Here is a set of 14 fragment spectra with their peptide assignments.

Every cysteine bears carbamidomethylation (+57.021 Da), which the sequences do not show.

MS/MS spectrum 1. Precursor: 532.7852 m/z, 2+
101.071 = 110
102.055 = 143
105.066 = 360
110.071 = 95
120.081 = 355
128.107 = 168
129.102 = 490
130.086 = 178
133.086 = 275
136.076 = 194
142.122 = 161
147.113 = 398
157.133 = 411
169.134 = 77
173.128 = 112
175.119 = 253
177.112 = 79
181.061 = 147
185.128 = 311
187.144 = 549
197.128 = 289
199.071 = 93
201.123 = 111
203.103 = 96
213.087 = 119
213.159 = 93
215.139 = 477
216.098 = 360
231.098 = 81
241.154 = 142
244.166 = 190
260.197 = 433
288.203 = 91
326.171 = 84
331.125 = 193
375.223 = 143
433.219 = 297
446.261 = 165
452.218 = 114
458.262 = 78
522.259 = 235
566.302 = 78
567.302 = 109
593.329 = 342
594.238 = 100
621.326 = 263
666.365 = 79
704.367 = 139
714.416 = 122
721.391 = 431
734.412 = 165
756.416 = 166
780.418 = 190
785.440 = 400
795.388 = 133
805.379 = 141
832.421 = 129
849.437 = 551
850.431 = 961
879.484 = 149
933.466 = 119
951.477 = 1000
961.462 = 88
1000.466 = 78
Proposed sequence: ITEQFADLK - 99%
Interpreted peaks: {"y1": 147.113, "y2": 260.197, "y3": 375.223, "y4": 446.261, "y5": 593.329, "y6": 721.391, "y7": 850.431, "y8": 951.477, "b2": 215.139, "b7": 805.379, "y1-H2O": 129.102, "y1-NH3": 130.086, "y6-NH3": 704.367, "y7-H2O": 832.421, "y8-H2O": 933.466, "b2-H2O": 197.128, "b3-H2O": 326.171, "a2": 187.144, "int. TE-CO": 203.103, "int. TE-H2O": 213.087, "int. TE": 231.098, "imm Q": 101.071, "imm E": 102.055, "imm F": 120.081}

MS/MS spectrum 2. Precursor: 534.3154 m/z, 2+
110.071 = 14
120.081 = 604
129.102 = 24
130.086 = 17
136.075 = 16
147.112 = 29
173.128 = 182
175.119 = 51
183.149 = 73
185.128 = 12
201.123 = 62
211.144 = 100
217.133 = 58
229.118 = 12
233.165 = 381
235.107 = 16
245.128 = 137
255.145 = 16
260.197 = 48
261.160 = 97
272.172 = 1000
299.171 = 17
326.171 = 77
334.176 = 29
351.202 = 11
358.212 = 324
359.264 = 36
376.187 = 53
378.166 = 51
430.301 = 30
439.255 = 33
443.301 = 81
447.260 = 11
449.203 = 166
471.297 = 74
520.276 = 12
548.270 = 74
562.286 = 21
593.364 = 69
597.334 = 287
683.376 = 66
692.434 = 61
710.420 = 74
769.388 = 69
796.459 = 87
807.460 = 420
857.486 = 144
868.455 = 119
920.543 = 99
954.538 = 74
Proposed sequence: LPFLPLDPR - 99%
Interpreted peaks: {"y1": 175.119, "y2": 272.172, "y5": 597.334, "y5(2+)": 299.171, "y6": 710.420, "y7": 857.486, "y8": 954.538, "b2": 211.144, "b3": 358.212, "b4": 471.297, "b7": 796.459, "y2-NH3": 255.145, "a2": 183.149, "a4": 443.301, "int. LD-CO": 201.123, "int. PF-CO": 217.133, "int. LD": 229.118, "int. FL-CO": 233.165, "int. PF": 245.128, "int. FL": 261.160, "int. PLD": 326.171, "int. LPLD": 439.255, "int. PFLPLD": 683.376, "imm F": 120.081}

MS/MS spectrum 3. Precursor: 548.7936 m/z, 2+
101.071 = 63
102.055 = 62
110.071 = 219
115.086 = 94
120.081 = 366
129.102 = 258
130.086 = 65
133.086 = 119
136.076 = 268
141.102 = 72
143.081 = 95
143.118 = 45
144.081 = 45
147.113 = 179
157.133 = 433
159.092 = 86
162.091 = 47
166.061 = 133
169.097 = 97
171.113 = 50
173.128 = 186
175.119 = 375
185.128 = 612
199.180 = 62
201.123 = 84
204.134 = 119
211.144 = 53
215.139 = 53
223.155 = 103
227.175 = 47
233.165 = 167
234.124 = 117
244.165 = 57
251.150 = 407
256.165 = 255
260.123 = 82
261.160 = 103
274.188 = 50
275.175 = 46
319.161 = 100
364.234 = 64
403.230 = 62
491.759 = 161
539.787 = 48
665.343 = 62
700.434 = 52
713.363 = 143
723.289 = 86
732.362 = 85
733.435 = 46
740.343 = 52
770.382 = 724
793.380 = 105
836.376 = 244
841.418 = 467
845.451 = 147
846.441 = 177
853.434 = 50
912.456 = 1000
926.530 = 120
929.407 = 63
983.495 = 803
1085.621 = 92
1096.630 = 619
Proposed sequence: IAAAGYFLDR - 99%
Interpreted peaks: {"y1": 175.119, "y3": 403.230, "y5": 713.363, "y6": 770.382, "y7": 841.418, "y8": 912.456, "y9": 983.495, "b2": 185.128, "b3": 256.165, "a2": 157.133, "parent-H2O(2+)": 539.787, "int. AA-CO": 115.086, "int. AA": 143.081, "int. FL-CO": 233.165, "int. FL": 261.160, "imm F": 120.081, "imm Y": 136.076}

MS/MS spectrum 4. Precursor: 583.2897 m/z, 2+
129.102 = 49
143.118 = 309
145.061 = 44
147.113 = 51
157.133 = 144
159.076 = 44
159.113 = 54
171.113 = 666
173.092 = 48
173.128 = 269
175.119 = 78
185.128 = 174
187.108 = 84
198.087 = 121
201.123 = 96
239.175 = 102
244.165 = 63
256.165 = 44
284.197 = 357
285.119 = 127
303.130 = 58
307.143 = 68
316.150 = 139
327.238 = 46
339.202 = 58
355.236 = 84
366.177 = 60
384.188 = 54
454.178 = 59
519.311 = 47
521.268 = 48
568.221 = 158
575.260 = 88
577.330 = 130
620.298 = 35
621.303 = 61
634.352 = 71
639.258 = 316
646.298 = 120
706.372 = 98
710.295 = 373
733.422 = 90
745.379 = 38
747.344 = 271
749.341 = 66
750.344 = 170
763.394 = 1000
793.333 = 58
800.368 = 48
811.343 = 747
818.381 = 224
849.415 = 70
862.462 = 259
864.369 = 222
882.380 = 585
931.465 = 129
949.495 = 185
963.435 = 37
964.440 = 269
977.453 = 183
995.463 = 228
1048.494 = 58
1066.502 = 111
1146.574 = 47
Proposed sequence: VALATAANM(+15.99)CK - 99%
Interpreted peaks: {"y1": 147.113, "y2": 307.143, "y3": 454.178, "y4": 568.221, "y5": 639.258, "y6": 710.295, "y7": 811.343, "y8": 882.380, "y9": 995.463, "y10": 1066.502, "b2": 171.113, "b3": 284.197, "b4": 355.236, "y1-H2O": 129.102, "y5-CH4SO": 575.260, "y6-CH4SO": 646.298, "y7-CH4SO": 747.344, "y7-H2O": 793.333, "y8-CH4SO": 818.381, "y8-H2O": 864.369, "y9-CH4SO": 931.465, "y9-H2O": 977.453, "y10-H2O": 1048.494, "a2": 143.118, "a4": 327.238, "int. AL-CO": 157.133, "int. AT": 173.092, "int. AL": 185.128, "int. ALA": 256.165}

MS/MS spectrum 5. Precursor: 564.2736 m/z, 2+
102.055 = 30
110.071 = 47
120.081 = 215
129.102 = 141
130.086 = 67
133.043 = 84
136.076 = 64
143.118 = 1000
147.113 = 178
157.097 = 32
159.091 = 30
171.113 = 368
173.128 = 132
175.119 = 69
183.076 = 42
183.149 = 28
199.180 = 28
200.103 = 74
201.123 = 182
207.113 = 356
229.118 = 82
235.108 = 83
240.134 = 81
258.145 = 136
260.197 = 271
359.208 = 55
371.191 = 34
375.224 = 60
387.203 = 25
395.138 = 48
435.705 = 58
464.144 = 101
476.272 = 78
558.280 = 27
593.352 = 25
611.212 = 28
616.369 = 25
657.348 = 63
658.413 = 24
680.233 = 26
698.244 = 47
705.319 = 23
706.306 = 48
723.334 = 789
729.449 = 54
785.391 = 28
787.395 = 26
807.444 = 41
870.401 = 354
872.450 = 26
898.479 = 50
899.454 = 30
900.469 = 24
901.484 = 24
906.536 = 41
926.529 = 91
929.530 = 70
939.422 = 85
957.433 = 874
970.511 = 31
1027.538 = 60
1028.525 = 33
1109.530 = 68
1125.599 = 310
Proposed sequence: GLSFCSTDLK - 99%
Interpreted peaks: {"y1": 147.113, "y2": 260.197, "y3": 375.224, "y4": 476.272, "y6": 723.334, "y7": 870.401, "y7(2+)": 435.705, "y8": 957.433, "b2": 171.113, "b3": 258.145, "y1-H2O": 129.102, "y1-NH3": 130.086, "y6-H2O": 705.319, "y6-NH3": 706.306, "y8-H2O": 939.422, "b3-H2O": 240.134, "b4-H2O": 387.203, "a2": 143.118, "int. LS-CO": 173.128, "int. LS": 201.123, "int. SF-CO": 207.113, "int. DL": 229.118, "int. SF": 235.108, "int. SFC": 395.138, "int. CSTD": 464.144, "imm F": 120.081, "imm C(cam)": 133.043}

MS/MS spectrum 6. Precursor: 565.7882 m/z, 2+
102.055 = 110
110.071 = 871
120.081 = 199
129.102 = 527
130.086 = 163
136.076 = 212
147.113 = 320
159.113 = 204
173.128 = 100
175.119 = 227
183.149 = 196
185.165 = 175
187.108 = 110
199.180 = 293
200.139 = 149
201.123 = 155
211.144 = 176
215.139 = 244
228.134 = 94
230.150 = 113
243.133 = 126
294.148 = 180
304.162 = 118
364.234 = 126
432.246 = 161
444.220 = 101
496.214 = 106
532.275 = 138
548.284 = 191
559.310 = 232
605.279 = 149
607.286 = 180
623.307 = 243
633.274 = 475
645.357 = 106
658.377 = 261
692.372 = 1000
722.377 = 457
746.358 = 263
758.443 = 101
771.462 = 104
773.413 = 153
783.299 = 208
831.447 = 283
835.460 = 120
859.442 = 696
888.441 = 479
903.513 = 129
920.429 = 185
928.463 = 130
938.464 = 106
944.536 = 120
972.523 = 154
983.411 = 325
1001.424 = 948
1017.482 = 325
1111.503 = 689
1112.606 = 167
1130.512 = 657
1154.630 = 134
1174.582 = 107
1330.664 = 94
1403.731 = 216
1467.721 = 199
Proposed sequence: LEDGAILDER - 90%
Interpreted peaks: {"y1": 175.119, "y2": 304.162, "y4": 532.275, "y5": 645.357, "y7": 773.413, "y8": 888.441, "y9": 1017.482, "b2": 243.133, "a2": 215.139, "imm E": 102.055}

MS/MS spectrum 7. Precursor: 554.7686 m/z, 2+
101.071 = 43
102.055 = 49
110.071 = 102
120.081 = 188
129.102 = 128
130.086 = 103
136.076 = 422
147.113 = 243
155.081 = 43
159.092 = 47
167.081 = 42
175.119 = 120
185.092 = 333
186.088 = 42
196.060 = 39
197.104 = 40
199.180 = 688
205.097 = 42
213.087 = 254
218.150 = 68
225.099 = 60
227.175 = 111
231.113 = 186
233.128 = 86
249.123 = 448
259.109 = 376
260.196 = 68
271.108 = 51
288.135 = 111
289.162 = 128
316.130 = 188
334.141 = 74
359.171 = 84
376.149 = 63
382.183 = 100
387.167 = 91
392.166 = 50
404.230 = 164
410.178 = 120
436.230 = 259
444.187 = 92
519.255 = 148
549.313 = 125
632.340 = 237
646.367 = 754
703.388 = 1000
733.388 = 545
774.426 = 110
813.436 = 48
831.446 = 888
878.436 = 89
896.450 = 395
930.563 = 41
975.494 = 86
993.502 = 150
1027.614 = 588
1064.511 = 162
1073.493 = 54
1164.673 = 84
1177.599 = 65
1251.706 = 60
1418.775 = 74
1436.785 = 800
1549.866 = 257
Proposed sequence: DPYTLDWAK - 99%
Interpreted peaks: {"y1": 147.113, "y2": 218.150, "y3": 404.230, "y4": 519.255, "y5": 632.340, "y6": 733.388, "y7": 896.450, "y8": 993.502, "b2": 213.087, "b3": 376.149, "y1-H2O": 129.102, "y1-NH3": 130.086, "y7-H2O": 878.436, "y8-H2O": 975.494, "a2": 185.092, "imm Y": 136.076, "imm W": 159.092}

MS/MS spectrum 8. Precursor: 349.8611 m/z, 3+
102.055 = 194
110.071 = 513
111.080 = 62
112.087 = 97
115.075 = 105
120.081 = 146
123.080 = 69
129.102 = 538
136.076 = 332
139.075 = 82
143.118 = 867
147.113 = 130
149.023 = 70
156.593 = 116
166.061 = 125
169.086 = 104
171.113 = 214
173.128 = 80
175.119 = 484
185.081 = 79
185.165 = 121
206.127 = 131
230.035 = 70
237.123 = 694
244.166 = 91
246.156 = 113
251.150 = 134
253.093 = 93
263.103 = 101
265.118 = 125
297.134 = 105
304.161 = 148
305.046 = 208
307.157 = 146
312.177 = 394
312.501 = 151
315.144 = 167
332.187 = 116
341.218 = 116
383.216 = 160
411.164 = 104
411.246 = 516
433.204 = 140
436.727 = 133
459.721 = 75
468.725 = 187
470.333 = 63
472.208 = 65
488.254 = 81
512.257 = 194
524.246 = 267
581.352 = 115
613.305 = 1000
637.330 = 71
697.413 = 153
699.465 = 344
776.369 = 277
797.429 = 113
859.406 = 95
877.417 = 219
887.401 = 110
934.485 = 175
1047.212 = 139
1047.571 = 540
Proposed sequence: IHDTGIVHR - 99%
Interpreted peaks: {"y1": 175.119, "y2": 312.177, "y2(2+)": 156.593, "y3": 411.246, "y3(2+)": 206.127, "y5": 581.352, "y7": 797.429, "y8": 934.485, "b2": 251.150, "b5": 524.246, "b6": 637.330, "parent": 1047.571, "int. HDTG": 411.164, "imm H": 110.071, "imm R-NH3": 112.087}

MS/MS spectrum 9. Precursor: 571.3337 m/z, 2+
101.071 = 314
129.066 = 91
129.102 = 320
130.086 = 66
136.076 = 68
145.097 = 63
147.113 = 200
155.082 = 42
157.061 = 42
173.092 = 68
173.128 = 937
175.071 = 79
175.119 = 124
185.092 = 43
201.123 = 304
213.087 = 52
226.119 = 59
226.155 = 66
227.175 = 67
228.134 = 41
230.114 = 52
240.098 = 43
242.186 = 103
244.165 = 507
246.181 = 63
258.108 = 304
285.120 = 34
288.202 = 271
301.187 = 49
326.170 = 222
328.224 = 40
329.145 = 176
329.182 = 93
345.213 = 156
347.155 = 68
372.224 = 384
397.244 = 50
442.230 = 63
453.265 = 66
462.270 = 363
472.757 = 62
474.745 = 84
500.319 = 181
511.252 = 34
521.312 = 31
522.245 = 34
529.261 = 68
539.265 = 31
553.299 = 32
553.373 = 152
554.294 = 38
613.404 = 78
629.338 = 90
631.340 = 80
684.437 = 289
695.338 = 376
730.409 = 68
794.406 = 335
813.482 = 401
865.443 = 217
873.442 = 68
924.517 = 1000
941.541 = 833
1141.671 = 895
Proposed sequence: TVQEAIKPQK - 98%
Interpreted peaks: {"y1": 147.113, "y3": 372.224, "y4": 500.319, "y5": 613.404, "y6": 684.437, "y7": 813.482, "y8": 941.541, "b2": 201.123, "b3": 329.182, "b5": 529.261, "y1-H2O": 129.102, "y1-NH3": 130.086, "y8-NH3": 924.517, "y8-H2O(2+)": 462.270, "b5-H2O": 511.252, "a2": 173.128, "a3": 301.187, "int. PQ": 226.119, "int. KP": 226.155, "int. VQ": 228.134, "int. QE-CO": 230.114, "int. QE-H2O": 240.098, "int. IK": 242.186, "int. QE": 258.108, "int. QEA": 329.145, "int. QEAI": 442.230, "imm Q": 101.071}

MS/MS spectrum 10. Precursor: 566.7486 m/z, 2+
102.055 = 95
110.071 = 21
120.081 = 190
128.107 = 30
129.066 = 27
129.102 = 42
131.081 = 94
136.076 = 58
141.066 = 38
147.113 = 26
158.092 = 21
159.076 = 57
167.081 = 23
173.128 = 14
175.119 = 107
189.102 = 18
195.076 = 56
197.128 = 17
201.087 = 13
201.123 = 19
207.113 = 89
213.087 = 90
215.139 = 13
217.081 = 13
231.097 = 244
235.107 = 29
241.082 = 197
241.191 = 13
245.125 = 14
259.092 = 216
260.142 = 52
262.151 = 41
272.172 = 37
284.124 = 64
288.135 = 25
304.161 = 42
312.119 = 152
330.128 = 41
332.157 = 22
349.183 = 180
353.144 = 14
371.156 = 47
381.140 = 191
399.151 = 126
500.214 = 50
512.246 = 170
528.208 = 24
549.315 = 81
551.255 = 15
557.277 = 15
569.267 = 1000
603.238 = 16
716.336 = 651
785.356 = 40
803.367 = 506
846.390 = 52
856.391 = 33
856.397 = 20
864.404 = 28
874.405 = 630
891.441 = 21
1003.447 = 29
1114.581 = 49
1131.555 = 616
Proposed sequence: EEASFGYSSR - 99%
Interpreted peaks: {"y1": 175.119, "y2": 262.151, "y3": 349.183, "y4": 512.246, "y5": 569.267, "y6": 716.336, "y7": 803.367, "y8": 874.405, "y9": 1003.447, "b2": 259.092, "b3": 330.128, "y1-NH3": 158.092, "y2-NH3": 245.125, "y3-NH3": 332.157, "y5-H2O": 551.255, "y7-H2O": 785.356, "y8-H2O": 856.397, "b2-H2O": 241.082, "b3-H2O": 312.119, "b4-H2O": 399.151, "b6-H2O": 603.238, "a1": 102.055, "a2": 231.097, "int. AS-CO": 131.081, "int. AS-H2O": 141.066, "int. AS": 159.076, "int. EA": 201.087, "int. SF-CO": 207.113, "int. SF": 235.107, "imm F": 120.081, "imm Y": 136.076}

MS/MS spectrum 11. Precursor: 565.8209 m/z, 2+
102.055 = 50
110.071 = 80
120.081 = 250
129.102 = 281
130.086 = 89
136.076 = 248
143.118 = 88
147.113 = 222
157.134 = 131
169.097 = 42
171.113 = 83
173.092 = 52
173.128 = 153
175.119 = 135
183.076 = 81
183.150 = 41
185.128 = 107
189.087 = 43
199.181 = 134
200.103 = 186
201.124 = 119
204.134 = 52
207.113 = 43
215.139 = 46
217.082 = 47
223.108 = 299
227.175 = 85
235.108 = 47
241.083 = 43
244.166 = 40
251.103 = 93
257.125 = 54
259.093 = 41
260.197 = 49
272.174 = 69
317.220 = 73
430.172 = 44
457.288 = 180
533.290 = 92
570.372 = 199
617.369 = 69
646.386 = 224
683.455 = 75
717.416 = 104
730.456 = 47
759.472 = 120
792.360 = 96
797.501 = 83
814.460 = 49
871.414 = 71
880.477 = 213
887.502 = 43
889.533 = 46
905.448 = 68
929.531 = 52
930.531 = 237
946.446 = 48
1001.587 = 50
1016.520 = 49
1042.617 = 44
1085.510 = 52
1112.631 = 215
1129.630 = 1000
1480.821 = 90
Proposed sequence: EGFNLLGKPR - 99%
Interpreted peaks: {"y1": 175.119, "y2": 272.174, "y4": 457.288, "y5": 570.372, "y6": 683.455, "y7": 797.501, "y9": 1001.587, "b4-H2O": 430.172, "a1": 102.055, "imm F": 120.081}

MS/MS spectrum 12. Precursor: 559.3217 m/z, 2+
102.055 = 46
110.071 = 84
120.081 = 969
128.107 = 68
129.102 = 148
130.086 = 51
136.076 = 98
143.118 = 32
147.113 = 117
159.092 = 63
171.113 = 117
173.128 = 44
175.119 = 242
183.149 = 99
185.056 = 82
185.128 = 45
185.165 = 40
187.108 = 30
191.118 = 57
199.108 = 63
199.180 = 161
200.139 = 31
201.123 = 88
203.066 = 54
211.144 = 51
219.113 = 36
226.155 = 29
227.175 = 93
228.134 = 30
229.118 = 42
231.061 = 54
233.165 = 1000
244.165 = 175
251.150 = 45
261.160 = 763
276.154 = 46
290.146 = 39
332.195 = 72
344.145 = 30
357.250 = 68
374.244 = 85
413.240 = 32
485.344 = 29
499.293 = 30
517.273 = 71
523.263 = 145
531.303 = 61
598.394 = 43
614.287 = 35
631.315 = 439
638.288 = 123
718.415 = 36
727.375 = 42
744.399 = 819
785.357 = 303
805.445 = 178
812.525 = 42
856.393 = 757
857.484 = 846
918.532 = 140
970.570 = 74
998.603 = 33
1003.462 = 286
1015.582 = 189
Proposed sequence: FLILNNIDR - 99%
Interpreted peaks: {"y1": 175.119, "y2": 290.146, "y4": 517.273, "y5": 631.315, "y6": 744.399, "y7": 857.484, "y8": 970.570, "b2": 261.160, "b3": 374.244, "y5-NH3": 614.287, "y6-NH3": 727.375, "a2": 233.165, "int. LI-CO": 199.180, "int. LN-CO": 200.139, "int. ID-CO": 201.123, "int. LI": 227.175, "int. LN": 228.134, "int. ID": 229.118, "imm F": 120.081}

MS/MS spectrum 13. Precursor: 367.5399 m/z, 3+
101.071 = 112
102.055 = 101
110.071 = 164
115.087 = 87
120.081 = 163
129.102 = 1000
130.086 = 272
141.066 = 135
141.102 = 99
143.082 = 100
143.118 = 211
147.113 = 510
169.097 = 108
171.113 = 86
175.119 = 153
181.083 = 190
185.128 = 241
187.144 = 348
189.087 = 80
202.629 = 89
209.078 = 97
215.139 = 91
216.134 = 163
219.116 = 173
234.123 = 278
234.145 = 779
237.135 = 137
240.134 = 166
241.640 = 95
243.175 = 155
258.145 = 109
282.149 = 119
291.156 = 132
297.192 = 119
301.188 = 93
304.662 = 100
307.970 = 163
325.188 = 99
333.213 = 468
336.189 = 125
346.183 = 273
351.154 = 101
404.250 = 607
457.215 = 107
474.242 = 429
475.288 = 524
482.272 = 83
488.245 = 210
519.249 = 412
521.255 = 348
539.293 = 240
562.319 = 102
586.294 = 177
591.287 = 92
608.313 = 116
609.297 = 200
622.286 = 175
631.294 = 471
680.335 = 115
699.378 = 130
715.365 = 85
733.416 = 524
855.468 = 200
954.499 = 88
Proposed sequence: KPAANGSAAVSK - 99%
Interpreted peaks: {"y1": 147.113, "y2": 234.145, "y3": 333.213, "y4": 404.250, "y4(2+)": 202.629, "y5": 475.288, "y6": 562.319, "b3": 297.192, "b5": 482.272, "b5(2+)": 241.640, "b6": 539.293, "b11": 954.499, "y1-H2O": 129.102, "y1-NH3": 130.086, "y2-H2O": 216.134, "b7-H2O": 608.313, "b7-NH3": 609.297, "b7-H2O(2+)": 304.662, "b8-NH3": 680.335, "int. PAA": 240.134, "int. AVS": 258.145}

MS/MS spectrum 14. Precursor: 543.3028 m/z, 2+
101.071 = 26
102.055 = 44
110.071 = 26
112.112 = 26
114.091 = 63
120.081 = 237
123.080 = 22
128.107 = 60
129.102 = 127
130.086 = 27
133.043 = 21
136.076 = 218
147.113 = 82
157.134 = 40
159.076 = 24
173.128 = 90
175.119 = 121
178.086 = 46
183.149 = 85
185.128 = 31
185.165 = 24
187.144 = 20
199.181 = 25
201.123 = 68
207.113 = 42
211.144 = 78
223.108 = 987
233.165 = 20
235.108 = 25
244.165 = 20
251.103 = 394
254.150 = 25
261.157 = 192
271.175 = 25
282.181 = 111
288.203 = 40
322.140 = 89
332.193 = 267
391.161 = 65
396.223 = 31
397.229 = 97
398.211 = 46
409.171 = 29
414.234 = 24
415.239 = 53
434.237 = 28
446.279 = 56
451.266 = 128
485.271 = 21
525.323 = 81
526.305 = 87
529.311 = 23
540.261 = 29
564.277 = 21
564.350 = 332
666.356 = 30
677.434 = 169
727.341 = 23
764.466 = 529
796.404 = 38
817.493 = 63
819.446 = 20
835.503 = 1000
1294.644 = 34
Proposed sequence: SYASILYLR - 99%
Interpreted peaks: {"y1": 175.119, "y2": 288.203, "y3": 451.266, "y4": 564.350, "y5": 677.434, "y6": 764.466, "y7": 835.503, "b2": 251.103, "b3": 322.140, "b4": 409.171, "y2-NH3": 271.175, "y3-NH3": 434.237, "y7-H2O": 817.493, "b4-H2O": 391.161, "a2": 223.108, "int. AS": 159.076, "int. SI-CO": 173.128, "int. SI": 201.123, "int. YA-CO": 207.113, "int. YA": 235.108, "imm Y": 136.076}

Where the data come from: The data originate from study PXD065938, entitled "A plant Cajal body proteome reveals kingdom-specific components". Taxon: Nicotiana benthamiana. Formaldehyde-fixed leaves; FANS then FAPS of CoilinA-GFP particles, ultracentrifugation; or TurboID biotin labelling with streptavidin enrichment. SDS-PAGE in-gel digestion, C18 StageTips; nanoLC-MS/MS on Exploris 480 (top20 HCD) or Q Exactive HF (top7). Enzyme: trypsin. Fragment m/z values are singly charged equivalents where a charge could be assigned, and as recorded otherwise.